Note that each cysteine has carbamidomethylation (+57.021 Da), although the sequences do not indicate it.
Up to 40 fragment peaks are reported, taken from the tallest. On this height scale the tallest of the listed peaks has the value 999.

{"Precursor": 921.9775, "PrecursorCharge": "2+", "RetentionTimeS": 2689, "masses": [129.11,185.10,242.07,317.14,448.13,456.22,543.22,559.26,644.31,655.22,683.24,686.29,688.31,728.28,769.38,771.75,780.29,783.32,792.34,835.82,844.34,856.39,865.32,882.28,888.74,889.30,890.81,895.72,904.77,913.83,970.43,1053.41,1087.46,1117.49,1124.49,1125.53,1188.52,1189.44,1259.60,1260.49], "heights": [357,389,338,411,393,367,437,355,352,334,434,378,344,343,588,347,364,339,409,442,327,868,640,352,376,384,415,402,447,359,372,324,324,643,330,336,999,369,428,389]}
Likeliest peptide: AIEAAQAAM[Oxidation]NSPLLEAAR - tentative; else ALEAAQAAM[Oxidation]NSPLLEAAR - tentative
Measured neutral mass: 1841.940 Da
Fragment annotation, assuming the first: 317.14 y3, 559.26 y5, 769.38 y7, 856.39 y8, 970.43 y9, 1117.49 y10, 1188.52 y11, 1259.60 y12, 185.10 b2, 456.22 b5, 655.22 b7, 1189.44 y11+i, 1260.49 y12+i

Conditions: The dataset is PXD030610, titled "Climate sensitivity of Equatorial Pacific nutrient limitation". Enzyme: trypsin. Acquisition instrument: Orbitrap Fusion. Fragments were measured at unit resolution, so match them within 0.5 m/z.